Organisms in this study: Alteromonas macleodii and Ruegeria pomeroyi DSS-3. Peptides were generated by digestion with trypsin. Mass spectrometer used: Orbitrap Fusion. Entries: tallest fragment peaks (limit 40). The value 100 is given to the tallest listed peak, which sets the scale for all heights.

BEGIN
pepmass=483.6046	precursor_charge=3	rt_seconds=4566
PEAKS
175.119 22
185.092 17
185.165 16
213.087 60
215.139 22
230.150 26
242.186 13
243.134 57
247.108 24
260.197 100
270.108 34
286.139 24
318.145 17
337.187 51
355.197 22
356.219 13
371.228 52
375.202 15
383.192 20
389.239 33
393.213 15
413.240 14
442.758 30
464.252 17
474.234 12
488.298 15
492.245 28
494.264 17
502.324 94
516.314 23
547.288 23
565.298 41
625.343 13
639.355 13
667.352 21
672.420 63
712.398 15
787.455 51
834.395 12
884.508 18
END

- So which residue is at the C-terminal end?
  Residue: lysine (K).

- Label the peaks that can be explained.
  y2 at 260.20, y3 at 389.24, y4 at 502.32, y7 at 787.46, y8 at 884.51, y8++ at 442.76, b2 at 230.15, b3 at 393.21, b4 at 494.26, b5 at 565.30, b8 at 834.40, y2-H2O at 242.19, y3-H2O at 371.23, b3-H2O at 375.20, b5-H2O at 547.29, internal-PD-CO at 185.09, internal-PD at 213.09, internal-IE-CO at 215.14, internal-IE at 243.13, internal-PDG at 270.11, internal-DGI at 286.14, internal-IIE at 356.22, internal-PDGI at 383.19, internal-GIIE at 413.24, internal-KYTA at 464.25

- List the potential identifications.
  TKYTAPDGIIELK
Confidence: 0.99

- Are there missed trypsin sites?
  No cut occurred after K2, so the count is 1.